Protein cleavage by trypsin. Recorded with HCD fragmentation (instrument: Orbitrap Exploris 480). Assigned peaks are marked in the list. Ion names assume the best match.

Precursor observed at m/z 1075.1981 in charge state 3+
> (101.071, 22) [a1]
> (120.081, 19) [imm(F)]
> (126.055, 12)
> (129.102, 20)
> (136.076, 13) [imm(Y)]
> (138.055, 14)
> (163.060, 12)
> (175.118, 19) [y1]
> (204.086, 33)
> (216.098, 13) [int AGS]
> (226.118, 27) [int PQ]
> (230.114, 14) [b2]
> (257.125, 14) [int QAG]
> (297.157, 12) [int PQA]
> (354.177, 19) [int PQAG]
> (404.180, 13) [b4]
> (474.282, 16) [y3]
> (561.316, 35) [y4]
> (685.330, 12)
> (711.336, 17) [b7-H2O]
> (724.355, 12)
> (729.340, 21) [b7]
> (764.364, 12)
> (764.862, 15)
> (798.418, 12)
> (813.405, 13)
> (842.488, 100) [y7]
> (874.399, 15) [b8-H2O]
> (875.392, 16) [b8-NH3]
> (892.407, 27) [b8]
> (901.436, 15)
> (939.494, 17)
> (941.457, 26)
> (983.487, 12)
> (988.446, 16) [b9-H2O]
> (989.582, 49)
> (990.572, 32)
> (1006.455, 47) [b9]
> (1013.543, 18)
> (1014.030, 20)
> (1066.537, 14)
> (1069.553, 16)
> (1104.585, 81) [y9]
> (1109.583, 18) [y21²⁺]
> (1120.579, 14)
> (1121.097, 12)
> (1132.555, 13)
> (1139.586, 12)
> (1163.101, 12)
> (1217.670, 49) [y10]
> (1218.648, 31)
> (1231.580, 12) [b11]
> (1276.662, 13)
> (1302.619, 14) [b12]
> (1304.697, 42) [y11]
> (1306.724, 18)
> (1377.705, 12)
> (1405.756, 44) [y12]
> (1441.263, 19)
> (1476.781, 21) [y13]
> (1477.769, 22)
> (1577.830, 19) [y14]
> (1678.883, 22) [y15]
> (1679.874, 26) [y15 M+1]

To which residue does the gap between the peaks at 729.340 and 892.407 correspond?
They sit 163.067 apart, and that matches tyrosine (Y) (residue mass 163.063).

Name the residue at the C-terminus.
R (arginine).

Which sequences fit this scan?
  QTSSPDIYNPQAGSVTTATSLDFPALSWLR [almost certain]

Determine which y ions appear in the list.
y1, y3, y4, y7, y9, y10, y11, y12, y13, y14, y15 and y21.

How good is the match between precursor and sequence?
theoretical_mz=1075.2017; error=-3.4 ppm.

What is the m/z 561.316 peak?
That's y4 at m/z 561.316, in other words the last 4 residues (SWLR), charge 1+.

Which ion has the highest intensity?
The ion y7 gives the peak at m/z 842.488; it corresponds to the last 7 residues (PALSWLR), charge 1+.